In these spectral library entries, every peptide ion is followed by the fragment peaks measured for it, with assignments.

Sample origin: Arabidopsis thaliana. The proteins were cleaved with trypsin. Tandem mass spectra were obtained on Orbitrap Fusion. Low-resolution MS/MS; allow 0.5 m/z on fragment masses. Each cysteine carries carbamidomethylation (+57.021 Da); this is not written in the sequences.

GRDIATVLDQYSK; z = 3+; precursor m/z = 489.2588
<peaks>
129.2 : 27.0 = y1-H2O
130.3 : 18.4
136.2 : 79.4 = Y immonium
147.2 : 30.2 = y1
173.2 : 28.6
175.2 : 29.0
201.2 : 26.1
221.1 : 52.0
229.3 : 15.5
231.2 : 13.8
234.3 : 16.4 = y2
244.1 : 17.8
326.2 : 18.6
334.4 : 26.5
357.3 : 14.9 = b7²⁺
386.3 : 25.9
389.3 : 14.5
397.3 : 17.1 = y3
467.9 : 48.0
471.4 : 17.4 = b9²⁺
480.5 : 100.0
513.4 : 23.1
516.7 : 23.7
525.3 : 19.4 = y4
546.2 : 21.4
589.3 : 37.6
596.4 : 42.2 = b6-H2O
600.8 : 49.7
601.5 : 22.6
614.3 : 42.4 = b6
640.3 : 54.1 = y5
641.3 : 18.8 = y5 iso1
685.5 : 21.4
701.5 : 16.3
702.5 : 27.3
704.5 : 15.9
713.4 : 31.9 = b7
753.5 : 51.1 = y6
754.4 : 21.7 = y6 iso1
813.5 : 6.2
838.5 : 7.1
839.5 : 4.1
849.6 : 4.3
852.5 : 8.4 = y7
864.5 : 4.3
900.6 : 3.1
916.7 : 3.5
935.5 : 12.5 = y8-H2O
936.6 : 4.3
937.6 : 2.1
953.5 : 4.5 = y8
1007.8 : 1.2
1025.6 : 1.6
1032.8 : 1.1
1033.7 : 2.5
1052.5 : 1.2
1053.8 : 1.7
1221.7 : 1.0
</peaks>
Posterior probability: 99%

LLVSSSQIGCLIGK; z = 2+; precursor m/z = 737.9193
<peaks>
120.3 : 28.9
129.2 : 34.1 = y1-H2O
136.1 : 34.5
175.2 : 29.7
185.1 : 25.1
199.2 : 70.2 = a2
204.3 : 34.2 = y2
213.3 : 22.1
227.2 : 100.0 = b2
233.2 : 38.8
244.2 : 21.2
261.3 : 23.0
300.2 : 13.6
311.2 : 15.8
317.3 : 17.8 = y3
326.4 : 16.2 = b3
357.4 : 11.9
371.3 : 13.2
413.4 : 12.4 = b4
430.4 : 14.0 = y4
432.3 : 12.8
445.3 : 13.7
482.3 : 12.0 = b5-H2O
485.3 : 14.9
501.4 : 15.6
571.5 : 12.8
575.4 : 18.3 = y11²⁺
587.3 : 15.5 = b6
598.4 : 13.3
599.3 : 12.8
637.5 : 34.2
640.5 : 21.9
647.5 : 36.7 = y6
655.4 : 17.7
660.5 : 18.4
687.8 : 18.2
726.5 : 20.1
728.7 : 36.1 = parent-H2O²⁺
729.6 : 19.9
760.6 : 29.0 = y7
854.4 : 16.2
865.7 : 18.9
880.1 : 34.8
888.6 : 21.6 = y8
889.6 : 15.6 = y8 iso1
897.8 : 14.8
915.5 : 15.0
916.5 : 15.0
922.8 : 23.5
975.6 : 24.9 = y9
976.6 : 16.3 = y9 iso1
993.5 : 17.5
1001.6 : 11.8
1028.6 : 10.5 = b10-NH3
1047.6 : 11.2
1062.6 : 28.9 = y10
1063.6 : 17.5 = y10 iso1
1068.6 : 12.9
1149.7 : 65.8 = y11
1150.7 : 36.9 = y11 iso1
1215.7 : 19.7
1248.8 : 39.5 = y12
1249.8 : 32.5 = y12 iso1
1288.7 : 15.2
</peaks>
Posterior probability: 99%

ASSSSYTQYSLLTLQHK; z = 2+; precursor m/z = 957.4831
<peaks>
129.2 : 18.7 = y1-H2O
136.2 : 22.6 = Y immonium
147.1 : 20.6 = y1
175.2 : 19.5
199.4 : 14.4
204.2 : 13.9
228.2 : 14.0 = b3-H2O
244.2 : 18.2
262.1 : 13.9
266.2 : 16.0 = y2-H2O
284.2 : 29.7 = y2
315.2 : 17.9 = b4-H2O
402.2 : 14.1 = b5-H2O
412.3 : 26.8 = y3
434.3 : 18.4
462.4 : 15.9
463.3 : 14.9
480.4 : 19.8
525.4 : 30.7 = y4
530.4 : 14.1
547.3 : 16.3
565.3 : 17.0 = b6-H2O
626.5 : 47.6 = y5
627.5 : 20.3 = y5 iso1
663.5 : 15.4
666.3 : 25.9 = b7-H2O
667.2 : 16.0
671.4 : 14.1
739.5 : 28.1 = y6
740.6 : 19.7
743.5 : 27.9
745.6 : 18.0
774.1 : 18.7
793.5 : 26.4
806.1 : 39.5
852.6 : 28.2 = y7
853.8 : 27.9
854.7 : 26.3
871.1 : 24.2
883.4 : 42.8
913.6 : 61.2
939.7 : 100.0 = y8
940.6 : 75.7 = y8 iso1
948.8 : 95.6 = parent-H2O²⁺
1007.2 : 18.1
1034.6 : 19.2
1073.6 : 45.8
1074.6 : 43.2
1075.7 : 29.4
1076.6 : 25.1
1102.7 : 49.6 = y9
1103.7 : 46.5
1104.8 : 25.8
1105.7 : 15.7
1179.7 : 20.3
1180.7 : 13.1
1213.9 : 19.6
1214.9 : 17.0
1230.7 : 33.1 = y10
1231.8 : 20.4 = y10 iso1
1308.9 : 12.6
1331.8 : 54.6 = y11
1332.9 : 30.8 = y11 iso1
1333.8 : 13.5
</peaks>
Posterior probability: 99%